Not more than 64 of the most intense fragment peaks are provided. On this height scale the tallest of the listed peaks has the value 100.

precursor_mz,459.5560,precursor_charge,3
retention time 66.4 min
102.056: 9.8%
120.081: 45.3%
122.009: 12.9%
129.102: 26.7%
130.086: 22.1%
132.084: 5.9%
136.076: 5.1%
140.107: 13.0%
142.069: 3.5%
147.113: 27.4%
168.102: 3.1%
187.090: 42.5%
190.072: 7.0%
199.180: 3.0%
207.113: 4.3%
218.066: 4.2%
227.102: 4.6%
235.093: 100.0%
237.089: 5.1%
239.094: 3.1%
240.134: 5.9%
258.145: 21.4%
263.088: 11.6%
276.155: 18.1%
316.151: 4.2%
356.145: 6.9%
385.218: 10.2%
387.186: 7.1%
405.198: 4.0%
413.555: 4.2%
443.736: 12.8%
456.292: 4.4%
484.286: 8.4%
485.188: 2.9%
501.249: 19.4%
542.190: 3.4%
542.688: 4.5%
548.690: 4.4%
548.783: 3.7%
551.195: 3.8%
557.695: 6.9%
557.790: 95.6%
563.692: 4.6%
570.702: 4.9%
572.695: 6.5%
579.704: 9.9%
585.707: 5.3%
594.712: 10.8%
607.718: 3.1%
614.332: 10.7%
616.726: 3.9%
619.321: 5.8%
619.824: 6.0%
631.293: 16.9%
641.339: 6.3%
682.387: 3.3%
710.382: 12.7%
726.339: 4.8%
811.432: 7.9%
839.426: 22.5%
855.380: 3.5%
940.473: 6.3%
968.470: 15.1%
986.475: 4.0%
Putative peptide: C(+45.99)LLDRVPEEEK
Confidence: confident, 99%
PTMs: methylthio (MMTS) blocking on C1 | Precursor error: -1.0 ppm | Intensity explained: 58% | Backbone bonds with an ion: 8 of 10 | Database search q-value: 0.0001 | Source protein: Protein arginine N-methyltransferase 5 (PRMT5, O14744) | Protein positions: 344-354
Fragment annotation:
102.056: 9.8% "immonium E"
120.081: 45.3% "unknown"
122.009: 12.9% "a1"
129.102: 26.7% "y1-H2O"
130.086: 22.1% "y1-NH3"
132.084: 5.9% "unknown"
136.076: 5.1% "unknown"
140.107: 13.0% "unknown"
142.069: 3.5% "unknown"
147.113: 27.4% "y1"
168.102: 3.1% "unknown"
187.090: 42.5% "unknown"
190.072: 7.0% "unknown"
199.180: 3.0% "unknown"
207.113: 4.3% "unknown"
218.066: 4.2% "unknown"
227.102: 4.6% "int(PE)"
235.093: 100.0% "a2"
237.089: 5.1% "unknown"
239.094: 3.1% "unknown"
240.134: 5.9% "unknown"
258.145: 21.4% "y2-H2O"
263.088: 11.6% "b2"
276.155: 18.1% "y2"
316.151: 4.2% "y5++"
356.145: 6.9% "int(PEE)"
385.218: 10.2% "int(LDR)"
387.186: 7.1% "y3-H2O"
405.198: 4.0% "y3"
413.555: 4.2% "unknown"
443.736: 12.8% "y7++"
456.292: 4.4% "unknown"
484.286: 8.4% "int(LDRV)"
485.188: 2.9% "int(PEEE)"
501.249: 19.4% "y8++"
542.190: 3.4% "unknown"
542.688: 4.5% "unknown"
548.690: 4.4% "unknown"
548.783: 3.7% "y9-H2O++"
551.195: 3.8% "unknown"
557.695: 6.9% "unknown"
557.790: 95.6% "y9++"
563.692: 4.6% "unknown"
570.702: 4.9% "unknown"
572.695: 6.5% "unknown"
579.704: 9.9% "unknown"
585.707: 5.3% "unknown"
594.712: 10.8% "unknown"
607.718: 3.1% "unknown"
614.332: 10.7% "y10++"
616.726: 3.9% "unknown"
619.321: 5.8% "unknown"
619.824: 6.0% "unknown"
631.293: 16.9% "y5"
641.339: 6.3% "unknown"
682.387: 3.3% "unknown"
710.382: 12.7% "unknown"
726.339: 4.8% "unknown"
811.432: 7.9% "unknown"
839.426: 22.5% "unknown"
855.380: 3.5% "unknown"
940.473: 6.3% "unknown"
968.470: 15.1% "unknown"
986.475: 4.0% "unknown"

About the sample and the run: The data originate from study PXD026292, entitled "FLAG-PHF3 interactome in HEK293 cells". Sampled organism(s): Homo sapiens. Enzyme used for proteolysis: trypsin. MS2 spectra: HCD, acquired on Q Exactive.